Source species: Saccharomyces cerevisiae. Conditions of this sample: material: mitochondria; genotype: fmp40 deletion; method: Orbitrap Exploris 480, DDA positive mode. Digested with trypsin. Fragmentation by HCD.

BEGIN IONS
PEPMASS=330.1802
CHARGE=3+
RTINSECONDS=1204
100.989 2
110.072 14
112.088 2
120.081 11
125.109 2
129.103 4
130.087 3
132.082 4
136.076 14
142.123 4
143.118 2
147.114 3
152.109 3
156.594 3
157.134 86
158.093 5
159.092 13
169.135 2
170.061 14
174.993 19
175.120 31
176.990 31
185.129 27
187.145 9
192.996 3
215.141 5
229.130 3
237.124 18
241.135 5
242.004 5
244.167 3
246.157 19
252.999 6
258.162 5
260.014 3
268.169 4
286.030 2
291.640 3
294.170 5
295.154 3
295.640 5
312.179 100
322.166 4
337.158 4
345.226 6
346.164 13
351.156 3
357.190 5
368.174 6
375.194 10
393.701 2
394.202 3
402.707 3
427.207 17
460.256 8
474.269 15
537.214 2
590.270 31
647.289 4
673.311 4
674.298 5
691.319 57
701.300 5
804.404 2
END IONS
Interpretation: LALTYDHR
Certainty: 99%
Mods: none | Backbone bonds with an ion: 6 of 7 | Species: Saccharomyces cerevisiae | Observed mass: 987.519 Da | Residues the ladder does not order: L1-A2
Assignments: 110.072 H immonium, 112.088 R-NH3 immonium, 136.076 Y immonium, 156.594 y2++, 157.134 a2, 158.093 y1-NH3, 175.120 y1, 185.129 b2, 187.145 internal LT-CO, 215.141 internal LT, 294.170 y2-H2O, 295.154 y2-NH3, 295.640 y4++, 312.179 y2, 337.158 y5-H2O++, 346.164 y5++, 393.701 y6-H2O++, 402.707 y6++, 427.207 y3, 590.270 y4, 673.311 y5-H2O, 674.298 y5-NH3, 691.319 y5, 804.404 y6